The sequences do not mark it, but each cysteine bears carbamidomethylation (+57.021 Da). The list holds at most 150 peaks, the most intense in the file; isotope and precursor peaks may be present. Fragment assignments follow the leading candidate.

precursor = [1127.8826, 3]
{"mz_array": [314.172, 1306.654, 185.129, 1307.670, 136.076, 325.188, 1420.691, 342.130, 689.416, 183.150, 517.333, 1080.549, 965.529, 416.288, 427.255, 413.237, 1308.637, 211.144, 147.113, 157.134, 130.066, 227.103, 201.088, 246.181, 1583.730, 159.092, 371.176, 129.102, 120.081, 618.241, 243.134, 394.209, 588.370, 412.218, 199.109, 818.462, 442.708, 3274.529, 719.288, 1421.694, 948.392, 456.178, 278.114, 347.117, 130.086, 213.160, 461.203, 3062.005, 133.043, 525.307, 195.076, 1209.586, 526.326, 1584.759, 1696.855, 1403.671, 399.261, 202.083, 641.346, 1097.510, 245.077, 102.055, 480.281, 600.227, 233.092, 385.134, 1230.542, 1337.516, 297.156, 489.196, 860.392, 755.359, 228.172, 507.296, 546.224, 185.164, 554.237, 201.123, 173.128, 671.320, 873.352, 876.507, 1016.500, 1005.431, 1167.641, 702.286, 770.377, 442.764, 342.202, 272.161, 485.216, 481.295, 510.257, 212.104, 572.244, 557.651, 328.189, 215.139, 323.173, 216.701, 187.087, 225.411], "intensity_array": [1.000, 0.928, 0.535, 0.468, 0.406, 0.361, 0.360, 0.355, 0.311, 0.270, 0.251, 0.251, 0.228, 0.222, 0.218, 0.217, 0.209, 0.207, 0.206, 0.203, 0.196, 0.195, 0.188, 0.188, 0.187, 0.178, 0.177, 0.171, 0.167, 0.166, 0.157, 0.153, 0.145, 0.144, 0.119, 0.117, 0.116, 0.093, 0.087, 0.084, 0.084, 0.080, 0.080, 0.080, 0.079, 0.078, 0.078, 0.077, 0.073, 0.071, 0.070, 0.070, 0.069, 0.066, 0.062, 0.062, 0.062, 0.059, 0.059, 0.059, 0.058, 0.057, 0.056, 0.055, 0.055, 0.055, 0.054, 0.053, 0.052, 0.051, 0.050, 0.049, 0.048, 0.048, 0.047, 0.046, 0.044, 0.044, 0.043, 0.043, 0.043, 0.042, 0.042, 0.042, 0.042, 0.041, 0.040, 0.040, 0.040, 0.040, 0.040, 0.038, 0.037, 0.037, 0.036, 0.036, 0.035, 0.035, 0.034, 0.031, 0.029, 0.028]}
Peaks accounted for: 147.113 y1 +K, 246.181 y2 +V, 416.288 y4 +GI, 517.333 y5 +T, 588.370 y6 +A, 689.416 y7 +T, 818.462 y8 +E, 965.529 y9 +F, 1080.549 y10 +D, 1209.586 y11 +E, 1306.654 y12 +P, 1420.691 y13 +N, 1583.730 y14 +Y, 1696.855 y15 +L, 185.129 b2 +IA, 314.172 b3 +E, 427.255 b4 +L, 526.326 b5 +V, 641.346 b6 +D, 129.102 y1-H2O, 130.086 y1-NH3, 228.172 y2-H2O, 399.261 y4-NH3, 1403.671 y13-NH3, 157.134 a2, 173.128 internal SL-CO, 183.150 internal PL-CO, 185.164 internal LV-CO, 199.109 internal PE-CO, 201.088 internal AE, 201.123 internal SL, 202.083 internal NS, 211.144 internal PL, 212.104 internal NP, 213.160 internal LV, 215.139 internal EL-CO, 227.103 internal PE, 243.134 internal EL, 245.077 internal DE, 272.161 internal TGI, 278.114 internal YN, 325.188 internal PLN, 328.189 internal LVD, 342.130 internal PED, 342.202 internal ELV, 347.117 internal WC, 371.176 internal CPL, 412.218 internal PLNS, 413.237 internal AELV, 485.216 internal CPLN, 489.196 internal PEDF, 618.241 internal PEDFE, 719.288 internal PEDFET, 102.055 immonium E, 120.081 immonium F, 133.043 immonium C(cam), 136.076 immonium Y, 159.092 immonium W, 1421.694 y13 iso1
Interpretation: IAELVDEGTWCPLNSLYNPEDFETATGIVK
Confidence: 99%
Formula: C151H229N35O51S | Matched intensity: 77% | Backbone bonds with an ion: 19 of 29 | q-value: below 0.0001 | Stretches of unproven order: I1-A2, E7-S15, G27-I28

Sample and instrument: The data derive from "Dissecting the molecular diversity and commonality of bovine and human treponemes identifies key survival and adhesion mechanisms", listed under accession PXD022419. The sample: material: cell pellet. For digestion, trypsin was used. Instrument: Q Exactive.